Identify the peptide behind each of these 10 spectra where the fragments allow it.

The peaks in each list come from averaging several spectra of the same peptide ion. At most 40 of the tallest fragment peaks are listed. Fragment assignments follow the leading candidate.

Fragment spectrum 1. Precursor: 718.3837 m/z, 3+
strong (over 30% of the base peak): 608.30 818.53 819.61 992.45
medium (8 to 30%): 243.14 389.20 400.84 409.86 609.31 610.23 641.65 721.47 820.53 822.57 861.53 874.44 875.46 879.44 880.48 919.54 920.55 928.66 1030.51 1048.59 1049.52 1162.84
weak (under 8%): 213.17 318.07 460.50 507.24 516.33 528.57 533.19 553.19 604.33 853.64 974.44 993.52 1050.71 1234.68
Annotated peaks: {"409.86": "y7(2+)", "460.50": "y8(2+)", "507.24": "y4", "553.19": "b11(2+)", "608.30": "y5", "609.31": "y5+i", "721.47": "y6", "818.53": "y7", "819.61": "y7+i", "861.53": "b9-18", "879.44": "b9", "880.48": "b9+i", "919.54": "y8", "920.55": "y8+i", "992.45": "b10", "993.52": "b10+i", "1030.51": "y9-18", "1048.59": "y9", "1234.68": "b12"}
Peptide call: GL[+6.0201]M[+15.9949]AKPDGSIIETPITANFR
Certainty: probable
Other possibilities: nothing close
Calculated mass: 2152.1294 Da; Share of listed intensity explained: 69%; Order not shown by the fragments: G1-S9, A17-R20

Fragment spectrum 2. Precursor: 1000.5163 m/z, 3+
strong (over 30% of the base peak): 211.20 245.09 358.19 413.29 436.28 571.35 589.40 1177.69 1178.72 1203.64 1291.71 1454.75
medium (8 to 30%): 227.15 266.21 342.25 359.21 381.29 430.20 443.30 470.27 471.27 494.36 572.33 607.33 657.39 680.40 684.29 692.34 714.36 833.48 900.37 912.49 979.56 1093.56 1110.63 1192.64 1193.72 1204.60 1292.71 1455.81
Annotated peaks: {"245.09": "b2", "266.21": "y2", "358.19": "b3", "359.21": "b3+i", "381.29": "y3", "443.30": "a4", "471.27": "b4", "494.36": "y4", "589.40": "y10(2+) or y5-18", "607.33": "y5", "657.39": "b5", "900.37": "b7", "979.56": "y8", "1093.56": "b9-17", "1110.63": "b9", "1177.69": "y10", "1178.72": "y10+i", "1291.71": "y11", "1292.71": "y11+i", "1454.75": "y12", "1455.81": "y12+i"}
Peptide call: EDLIWQDPLPQPIYNPTEQDIIDL[+6.0201]K
Certainty: secure
Other possibilities: nothing close
Calculated mass: 2998.5271 Da; Share of listed intensity explained: 60%; Order not shown by the fragments: E1-D2, Q6-D7, P8-L9, P10-I13, P16-T17, E18-D20, L24-K25

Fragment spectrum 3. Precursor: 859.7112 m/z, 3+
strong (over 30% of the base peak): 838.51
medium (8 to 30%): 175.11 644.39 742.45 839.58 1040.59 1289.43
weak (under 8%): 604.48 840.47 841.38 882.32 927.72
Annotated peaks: {"175.11": "y1", "644.39": "y6", "838.51": "y8", "839.58": "y8+i", "1040.59": "y10"}
Peptide call: DLGEVSGDSC[+45.9877]QASNQDSPPSIPTAR
Certainty: uncertain
Other possibilities: nothing close

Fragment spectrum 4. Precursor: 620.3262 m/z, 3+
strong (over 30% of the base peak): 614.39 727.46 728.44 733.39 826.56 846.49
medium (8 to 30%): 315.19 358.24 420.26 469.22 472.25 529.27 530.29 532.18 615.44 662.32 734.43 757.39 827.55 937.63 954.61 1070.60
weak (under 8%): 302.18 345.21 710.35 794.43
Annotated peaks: {"315.19": "b3-18", "532.18": "b5-17", "614.39": "y5", "615.44": "y5+i", "662.32": "b6", "710.35": "y6-17", "727.46": "y6", "728.44": "y6+i", "826.56": "y7", "827.55": "y7+i", "954.61": "y8"}
Peptide call: GQFTDLQDQVISNL[+6.0201]FK
Certainty: probable
Other possibilities: nothing close
Calculated mass: 1857.9568 Da; Share of listed intensity explained: 57%; Order not shown by the fragments: G1-L6, Q7-D8, S12-K16

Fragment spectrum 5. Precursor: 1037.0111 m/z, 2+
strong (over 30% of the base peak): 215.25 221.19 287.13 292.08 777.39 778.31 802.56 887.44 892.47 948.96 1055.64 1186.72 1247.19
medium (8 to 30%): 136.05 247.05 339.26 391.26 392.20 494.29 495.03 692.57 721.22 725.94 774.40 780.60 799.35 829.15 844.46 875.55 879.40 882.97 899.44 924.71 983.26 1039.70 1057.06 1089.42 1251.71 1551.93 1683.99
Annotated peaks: {"136.05": "imm. Y", "221.19": "b2", "292.08": "b3", "391.26": "b4", "494.29": "y4", "777.39": "y6", "778.31": "y6+i", "892.47": "y7", "1251.71": "y10", "1551.93": "y14"}
Peptide call: GYAVMAN[+0.9840]GGFLVDPWFISK
Certainty: probable
Other possibilities: nothing close
Calculated mass: 2072.0077 Da; Share of listed intensity explained: 36%; Order not shown by the fragments: G1-Y2, A6-G9, F10-V12, P14-W15, F16-K19

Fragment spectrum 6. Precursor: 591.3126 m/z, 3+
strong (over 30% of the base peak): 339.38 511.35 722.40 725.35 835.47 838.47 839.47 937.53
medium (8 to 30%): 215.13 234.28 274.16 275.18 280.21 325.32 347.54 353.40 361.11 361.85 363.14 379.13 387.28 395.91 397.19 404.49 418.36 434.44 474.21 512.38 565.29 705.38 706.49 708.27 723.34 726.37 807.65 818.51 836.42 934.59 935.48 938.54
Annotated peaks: {"234.28": "y2", "397.19": "b3", "418.36": "b7(2+)", "434.44": "y4", "511.35": "b4", "512.38": "b4+i", "565.29": "y5", "705.38": "b6-17", "722.40": "b6", "723.34": "b6+i", "725.35": "y6", "726.37": "y6+i", "818.51": "b7-17", "835.47": "b7", "836.42": "b7+i", "838.47": "y7", "839.47": "y7+i", "934.59": "b8", "937.53": "y8", "938.54": "y8+i"}
Peptide call: PLWNPNIVLC[+57.0215]MSLSK
Certainty: secure
Other possibilities: nothing close
Calculated mass: 1770.9161 Da; Share of listed intensity explained: 71%; Order not shown by the fragments: P1-W3, P5-N6, S12-L13, S14-K15

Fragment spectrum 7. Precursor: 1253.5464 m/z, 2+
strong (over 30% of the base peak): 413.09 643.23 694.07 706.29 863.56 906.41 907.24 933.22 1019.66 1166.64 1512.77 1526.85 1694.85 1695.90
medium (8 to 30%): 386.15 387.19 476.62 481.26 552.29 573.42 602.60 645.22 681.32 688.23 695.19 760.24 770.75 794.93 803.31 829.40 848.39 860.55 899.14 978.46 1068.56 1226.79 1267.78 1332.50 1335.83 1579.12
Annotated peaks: {"552.29": "a5", "573.42": "y5-18", "688.23": "y6-18", "706.29": "y6", "848.39": "y16(2+)", "906.41": "y8", "1019.66": "y9", "1166.64": "y10", "1267.78": "y11", "1526.85": "y14", "1694.85": "y16"}
Peptide call: LVMSC[+45.9877]MTPASDGTFISIDDEEAK
Certainty: probable
Other possibilities: nothing close
Calculated mass: 2505.0783 Da; Share of listed intensity explained: 30%; Order not shown by the fragments: L1-T7, P8-A9, S10-G12, S16-I17, D18-K23

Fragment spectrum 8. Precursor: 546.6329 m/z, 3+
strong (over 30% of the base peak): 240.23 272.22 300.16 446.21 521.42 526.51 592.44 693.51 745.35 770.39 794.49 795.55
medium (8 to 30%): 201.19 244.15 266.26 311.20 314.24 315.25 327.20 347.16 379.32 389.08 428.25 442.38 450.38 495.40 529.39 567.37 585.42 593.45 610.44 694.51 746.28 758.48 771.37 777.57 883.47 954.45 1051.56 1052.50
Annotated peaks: {"266.26": "y2", "272.22": "a2", "300.16": "b2", "347.16": "y7(2+)", "379.32": "y3", "450.38": "y4", "521.42": "y5", "592.44": "y6", "593.45": "y6+i", "693.51": "y7", "694.51": "y7+i", "745.35": "b6", "746.28": "b6+i", "794.49": "y8", "795.55": "y8+i"}
Peptide call: LWSDQDVTTAAALL[+6.0201]K
Certainty: secure
Other possibilities: nothing close
Calculated mass: 1636.8768 Da; Share of listed intensity explained: 48%; Order not shown by the fragments: L1-W2, S3-D6, L14-K15

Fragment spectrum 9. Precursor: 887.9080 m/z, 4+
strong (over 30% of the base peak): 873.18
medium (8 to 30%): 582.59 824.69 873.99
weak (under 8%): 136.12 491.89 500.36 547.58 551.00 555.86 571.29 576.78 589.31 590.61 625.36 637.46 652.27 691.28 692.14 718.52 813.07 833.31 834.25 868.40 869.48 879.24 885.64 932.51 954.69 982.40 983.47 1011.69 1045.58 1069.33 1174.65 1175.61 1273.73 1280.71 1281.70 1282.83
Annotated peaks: {"136.12": "imm. Y", "491.89": "b8(2+)", "555.86": "b9(2+)", "571.29": "y4-18", "589.31": "y4", "625.36": "b5", "718.52": "y5", "824.69": "y13(2+)", "833.31": "y6", "834.25": "y6+i", "868.40": "b7", "873.18": "y14(2+) or b23(3+)", "932.51": "y7", "982.40": "b8", "983.47": "y16(2+)", "1045.58": "y8", "1069.33": "y18(2+)", "1174.65": "y9", "1175.61": "y9+i", "1273.73": "y10"}
Peptide call: LFNHLENNQSQSNGGYPPYN[+0.9840]VELVDENHYR
Certainty: uncertain
Other possibilities: LFNHLENNQSQSN[+0.9840]GGYPPYNVELVDENHYR - outside chance

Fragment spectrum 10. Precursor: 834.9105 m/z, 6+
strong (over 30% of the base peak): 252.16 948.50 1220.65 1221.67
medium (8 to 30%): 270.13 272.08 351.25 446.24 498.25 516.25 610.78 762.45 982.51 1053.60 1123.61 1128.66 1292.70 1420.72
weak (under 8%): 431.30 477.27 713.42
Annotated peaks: {"610.78": "y12(2+)", "713.42": "b8", "1053.60": "b11-18", "1123.61": "y11", "1220.65": "y12", "1221.67": "y12+i", "1420.72": "y14"}
Peptide call: AAPAASFPVMQQAYAAPMMQQPAQSNAAAPATVPSMEAPAAAEISGHIVR
Certainty: uncertain
Other possibilities: nothing close

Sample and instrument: Sample organism: Escherichia coli. Fragmented using HCD. Low-resolution MS/MS; allow 0.5 m/z on fragment masses.